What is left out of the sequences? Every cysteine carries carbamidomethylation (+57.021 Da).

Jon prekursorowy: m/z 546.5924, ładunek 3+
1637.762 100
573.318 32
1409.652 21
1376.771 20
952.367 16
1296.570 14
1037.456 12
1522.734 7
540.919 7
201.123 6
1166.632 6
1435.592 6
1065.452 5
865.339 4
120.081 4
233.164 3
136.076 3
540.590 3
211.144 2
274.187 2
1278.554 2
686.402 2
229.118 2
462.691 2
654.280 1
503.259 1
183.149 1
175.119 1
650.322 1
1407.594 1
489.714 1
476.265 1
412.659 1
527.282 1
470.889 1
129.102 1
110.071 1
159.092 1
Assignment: DLISNNEQLPMLGR + a calcium ion in place of two protons (+37.947 Da) (site open)
P(correct): 0.90
Source protein: HLA class II histocompatibility antigen gamma chain (CD74, P04233)
Species: Homo sapiens
Precursor neutral mass: 1636.755 Da
Annotated peaks: 175.119 = y1; 201.123 = a2; 229.118 = b2; 476.265 = y4; 540.590 = prec-18(3+); 540.919 = prec-17(3+); 573.318 = y5; 686.402 = y6; 952.367 = b8; 1037.456 = a9; 1065.452 = b9; 1278.554 = y11-18; 1296.570 = y11; 1409.652 = y12; 1522.734 = y13; 1637.762 = prec

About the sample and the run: Organism of origin: Homo sapiens. Recorded for this sample: strain: Jurkat T cells with Raji B cells; material: cell lysate; extract: Strep-Tactin affinity purification of PD-1 complexes. The enzyme used for digestion was trypsin. Tandem mass spectra were obtained on Orbitrap Fusion Lumos. Where isotope peaks gave a fragment's charge, it was converted to its singly charged m/z.